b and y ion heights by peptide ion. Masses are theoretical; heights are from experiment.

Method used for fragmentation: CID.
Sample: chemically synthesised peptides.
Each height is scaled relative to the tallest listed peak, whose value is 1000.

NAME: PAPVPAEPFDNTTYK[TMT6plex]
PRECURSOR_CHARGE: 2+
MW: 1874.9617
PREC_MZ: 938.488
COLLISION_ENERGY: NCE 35
[365.218,120] b4
[376.276,80] y1
[533.308,20] b6
[539.339,60] y2
[607.816,120] y8 2+
[640.387,60] y3
[662.351,120] b7
[672.338,30] y9 2+
[741.434,50] y4
[756.383,1000] y11 2+
[759.404,10] b8
[805.917,10] y12 2+
[854.443,530] y13 2+
[855.477,390] y5
[889.962,50] y14 2+
[906.472,140] b9
[970.504,50] y6
[1021.499,60] b10
[1117.573,20] y7
[1214.625,700] y8
[1343.668,60] y9
[1414.705,30] y10
[1511.758,510] y11

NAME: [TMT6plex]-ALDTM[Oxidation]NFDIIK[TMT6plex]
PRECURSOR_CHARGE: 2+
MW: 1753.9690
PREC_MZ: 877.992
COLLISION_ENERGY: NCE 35
[376.276,428] y1
[489.360,286] y2
[529.318,1000] b3
[602.444,857] y3
[1153.540,571] b8
[1226.665,428] y8
[1379.708,286] b10

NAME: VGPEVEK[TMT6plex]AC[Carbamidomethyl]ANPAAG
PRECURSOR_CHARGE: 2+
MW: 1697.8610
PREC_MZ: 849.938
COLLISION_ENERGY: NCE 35
[315.166,110] y4
[383.193,20] b4
[429.209,40] y5
[482.261,20] b5
[500.246,10] y6
[520.303,20] b8 2+
[544.790,20] y9 2+
[600.318,10] b9 2+
[611.304,30] b6
[658.845,20] y11 2+
[660.277,40] y7
[692.858,220] b11 2+
[723.366,20] y12 2+
[731.314,70] y8
[741.385,60] b12 2+
[771.893,80] y13 2+
[776.903,400] b13 2+
[800.404,100] y14 2+
[812.422,1000] b14 2+
[968.561,70] b7
[1039.599,90] b8
[1088.572,40] y9
[1199.629,40] b9
[1217.615,30] y10
[1270.666,90] b10
[1316.683,10] y11
[1384.709,200] b11
[1542.778,10] y13

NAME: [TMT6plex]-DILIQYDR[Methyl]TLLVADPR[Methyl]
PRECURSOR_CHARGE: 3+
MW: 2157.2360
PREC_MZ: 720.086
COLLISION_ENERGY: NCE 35
[286.187,250] y2
[737.927,10] b10 2+
[794.446,10] y13 2+
[844.003,40] b12 2+
[879.522,20] b13 2+
[937.035,1000] b14 2+
[1090.598,10] b7

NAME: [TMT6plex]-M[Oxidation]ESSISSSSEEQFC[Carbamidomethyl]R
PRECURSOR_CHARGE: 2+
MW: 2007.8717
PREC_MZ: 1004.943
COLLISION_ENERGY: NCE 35
[335.150,42] y2
[377.206,69] b1
[478.201,14] y7 2+
[482.218,111] y3
[506.248,139] b2
[521.717,14] y8 2+
[565.233,14] y9 2+
[593.280,194] b3
[610.277,583] y4
[665.291,28] y11 2+
[680.312,208] b4
[739.319,681] y5
[793.396,250] b5
[816.844,264] y14 2+
[868.362,139] y6
[880.428,194] b6
[955.394,514] y7
[967.460,83] b7
[1042.426,319] y8
[1054.492,83] b8
[1129.458,444] y9
[1141.524,56] b9
[1216.490,1000] y10
[1270.567,264] b10
[1329.574,264] y11
[1399.610,306] b11
[1416.606,264] y12
[1503.638,556] y13
[1527.668,111] b12
[1632.681,278] y14
[1674.737,69] b13
[1834.767,56] b14

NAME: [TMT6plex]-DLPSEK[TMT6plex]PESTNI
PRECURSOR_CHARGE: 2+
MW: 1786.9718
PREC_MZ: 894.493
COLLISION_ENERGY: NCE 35
[345.197,420] b1
[458.281,290] b2
[555.334,30] b3
[564.837,200] b6 2+
[613.363,30] b7 2+
[642.366,50] b4
[660.320,120] y6
[665.856,30] y10 2+
[677.885,510] b8 2+
[721.401,150] b9 2+
[722.398,30] y11 2+
[771.409,340] b5
[828.946,1000] b11 2+
[1017.578,250] y7
[1128.667,260] b6
[1146.620,40] y8
[1233.652,50] y9
[1330.705,520] y10
[1354.762,20] b8
[1443.789,180] y11